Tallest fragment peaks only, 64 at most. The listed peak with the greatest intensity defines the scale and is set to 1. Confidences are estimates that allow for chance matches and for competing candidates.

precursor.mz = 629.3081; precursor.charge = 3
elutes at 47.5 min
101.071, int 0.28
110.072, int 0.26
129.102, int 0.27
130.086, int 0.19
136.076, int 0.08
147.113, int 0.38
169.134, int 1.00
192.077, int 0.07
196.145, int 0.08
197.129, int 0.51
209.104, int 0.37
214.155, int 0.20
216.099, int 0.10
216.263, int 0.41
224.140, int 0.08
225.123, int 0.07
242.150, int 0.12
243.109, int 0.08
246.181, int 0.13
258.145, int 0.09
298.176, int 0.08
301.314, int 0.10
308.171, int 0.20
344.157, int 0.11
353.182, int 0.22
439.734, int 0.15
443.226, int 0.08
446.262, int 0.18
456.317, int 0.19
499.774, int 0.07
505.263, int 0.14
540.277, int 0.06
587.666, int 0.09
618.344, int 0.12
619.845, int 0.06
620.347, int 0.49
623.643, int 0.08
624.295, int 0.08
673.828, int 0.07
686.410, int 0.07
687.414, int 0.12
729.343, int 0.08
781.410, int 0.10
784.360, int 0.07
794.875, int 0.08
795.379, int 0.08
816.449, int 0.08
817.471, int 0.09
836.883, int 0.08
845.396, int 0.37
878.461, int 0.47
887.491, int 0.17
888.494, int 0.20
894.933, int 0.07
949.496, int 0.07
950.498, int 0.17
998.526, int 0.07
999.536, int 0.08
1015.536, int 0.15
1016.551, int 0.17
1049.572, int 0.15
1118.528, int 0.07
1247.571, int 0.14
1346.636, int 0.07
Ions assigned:
mz,ion
147.113,y1 +K
505.263,y4 +TQE
618.344,y5 +L
781.410,y6 +Y
878.461,y7 +P
439.734,y7(2+)
1118.528,y9 +CH
1247.571,y10 +E
624.295,y10(2+)
1346.636,y11 +V
673.828,y11(2+)
794.875,y13(2+) +NQ
845.396,y14(2+) +T
894.933,y15(2+) +V
197.129,b2 +PV
298.176,b3 +T
540.277,b5 +NQ
129.102,y1-18
130.086,y1-17
258.145,y2-18
729.343,y12-17(2+)
836.883,y14-17(2+)
169.134,a2
216.099,internal TN
243.109,internal NQ
344.157,internal TNQ
443.226,internal VTNQ
101.071,imm Q
110.072,imm H
136.076,imm Y
795.379,y13(2+)+i
Proposed peptides:
- PVTNQVECHPYLTQEK, 99%
Modifications: none | Mass error: -0.8 ppm | Measured neutral mass: 1884.902 Da

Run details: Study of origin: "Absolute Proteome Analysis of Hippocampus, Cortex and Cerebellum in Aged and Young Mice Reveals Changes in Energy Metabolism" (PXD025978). Sample species: Mus musculus. Sample conditions: strain: C57BL/10J; extract: SDS lysate, MED FASP LysC and trypsin digest. Proteolysis: trypsin. Acquired on Q Exactive HF with HCD.